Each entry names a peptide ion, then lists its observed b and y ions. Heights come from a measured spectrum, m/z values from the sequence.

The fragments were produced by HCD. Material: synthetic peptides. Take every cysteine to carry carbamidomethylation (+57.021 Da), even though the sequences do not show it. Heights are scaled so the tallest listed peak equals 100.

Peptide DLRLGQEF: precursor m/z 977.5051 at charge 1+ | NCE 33
166.0863 : 4.0 "y1"
229.1183 : 12.0 "b2"
295.1288 : 3.0 "y2"
385.2194 : 15.0 "b3"
423.1874 : 2.0 "y3"
480.2089 : 2.0 "y4"
498.3035 : 2.0 "b4"
555.3250 : 4.0 "b5"
593.2930 : 4.0 "y5"
683.3835 : 4.0 "b6"
749.3940 : 5.0 "y6"
812.4261 : 12.0 "b7"
862.4781 : 100.0 "y7"

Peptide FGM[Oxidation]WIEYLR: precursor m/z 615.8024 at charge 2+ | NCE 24
175.1190 : 14.0 "y1"
205.0972 : 10.0 "b2"
288.2030 : 11.0 "y2"
352.1326 : 58.0 "b3"
451.2664 : 26.0 "y3"
513.7575 : 61.0 "y7²⁺"
538.2119 : 20.0 "b4"
542.2682 : 9.0 "y8²⁺"
580.3090 : 82.0 "y4"
651.2960 : 18.0 "b5"
693.3930 : 71.0 "y5"
780.3385 : 6.0 "b6"
879.4723 : 100.0 "y6"
943.4019 : 4.0 "b7"
1026.5077 : 8.0 "y7"
1056.4860 : 4.0 "b8"
1083.5292 : 20.0 "y8"

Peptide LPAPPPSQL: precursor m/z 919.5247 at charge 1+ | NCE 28
379.2340 : 3.0 "b4"
444.2453 : 4.0 "y4"
476.2867 : 2.0 "b5"
541.2980 : 24.0 "y5"
638.3508 : 100.0 "y6"
660.3715 : 1.0 "b7"
709.3879 : 9.0 "y7"
788.4301 : 2.0 "b8"
806.4407 : 3.0 "y8"

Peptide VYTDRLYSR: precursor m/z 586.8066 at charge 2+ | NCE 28
175.1190 : 28.0 "y1"
262.1510 : 5.0 "y2"
263.1390 : 17.0 "b2"
347.7034 : 100.0 "y5²⁺"
364.1867 : 2.0 "b3"
405.2169 : 5.0 "y6²⁺"
425.2143 : 7.0 "y3"
455.7407 : 6.0 "y7²⁺"
537.2723 : 11.0 "y8²⁺"
538.2984 : 13.0 "y4"
635.3148 : 9.0 "b5"
694.3995 : 2.0 "y5"
748.3988 : 3.0 "b6"
910.4741 : 3.0 "y7"
911.4622 : 10.0 "b7"
998.4942 : 17.0 "b8"

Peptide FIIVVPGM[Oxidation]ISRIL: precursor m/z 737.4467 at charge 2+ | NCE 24
261.1598 : 22.0 "b2"
374.2438 : 25.0 "b3"
401.2871 : 1.0 "y3"
451.7600 : 12.0 "y8²⁺"
473.3122 : 44.0 "b4"
488.3191 : 2.0 "y4"
501.2943 : 6.0 "y9²⁺"
572.3807 : 28.0 "b5"
601.4032 : 1.0 "y5"
607.3705 : 6.0 "y11²⁺"
615.3574 : 2.0 "b11²⁺"
671.8994 : 2.0 "b12²⁺"
805.4600 : 2.0 "y7"
902.5128 : 100.0 "y8"
1001.5812 : 21.0 "y9"
1100.6497 : 14.0 "y10"
1213.7336 : 8.0 "y11"

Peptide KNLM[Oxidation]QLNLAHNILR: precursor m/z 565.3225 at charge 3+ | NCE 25
326.6981 : 100.0 "y5²⁺"
515.3300 : 50.0 "y4"
652.3889 : 100.0 "y5"
723.4260 : 50.0 "y6"
783.4327 : 100.0 "y13²⁺"